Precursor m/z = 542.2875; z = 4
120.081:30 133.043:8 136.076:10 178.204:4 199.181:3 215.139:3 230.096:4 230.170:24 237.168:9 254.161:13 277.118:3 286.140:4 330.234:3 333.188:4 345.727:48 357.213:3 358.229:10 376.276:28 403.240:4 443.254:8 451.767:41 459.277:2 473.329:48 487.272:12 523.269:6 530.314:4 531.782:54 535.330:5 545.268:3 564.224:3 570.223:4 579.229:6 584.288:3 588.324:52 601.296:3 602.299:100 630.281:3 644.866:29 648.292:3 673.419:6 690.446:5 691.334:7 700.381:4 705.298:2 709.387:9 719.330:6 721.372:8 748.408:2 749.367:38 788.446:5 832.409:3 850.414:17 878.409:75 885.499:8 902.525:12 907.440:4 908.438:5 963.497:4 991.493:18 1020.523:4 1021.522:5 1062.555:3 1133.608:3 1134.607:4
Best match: (+229.16)-QEDFELLC(+57.02)PDGTRK(+229.16)
Probability: 0.99
Elemental formula: C88[13C]8H154N22[15N]2O30S
Calculated monoisotopic mass: 2165.1192 Da
Precursor mass error: +0.8 ppm
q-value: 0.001
Neutral mass: 2165.121 Da
Order not fixed by the main ion series: G11-R13
Fragment matches:
y1 376.276
y4 690.446
y4²⁺ 345.727
y5²⁺ 403.240
y6 902.525
y6²⁺ 451.767
y7 1062.555
y7²⁺ 531.782
y8²⁺ 588.324
y9²⁺ 644.866
y10²⁺ 709.387
b1 358.229
b2 487.272
b3 602.299
b4 749.367
b5 878.409
b6 991.493
y4-NH3 673.419
y5-NH3 788.446
y6-NH3 885.499
y6-NH3²⁺ 443.254
y7-NH3²⁺ 523.269
y10-H2O²⁺ 700.381
b3-H2O 584.288
a1 330.234
a2 459.277
a4 721.372
a5 850.414
a6 963.497
FE internal 277.118
imm F 120.081
imm C(cam) 133.043
whole tag 230.170

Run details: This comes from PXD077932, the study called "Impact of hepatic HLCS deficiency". The sample was prepared from Mus musculus. Recorded for this sample: run type: fraction series; material: liver; genotype: Hlcs floxed; time: 24 h fasted; tmt mix: eGFP-injected control and iCre-injected Hlcs liver knockout; fraction: 15. enzyme=trypsin. The mass spectrometer used was Orbitrap Fusion Lumos, with HCD as the fragmentation method.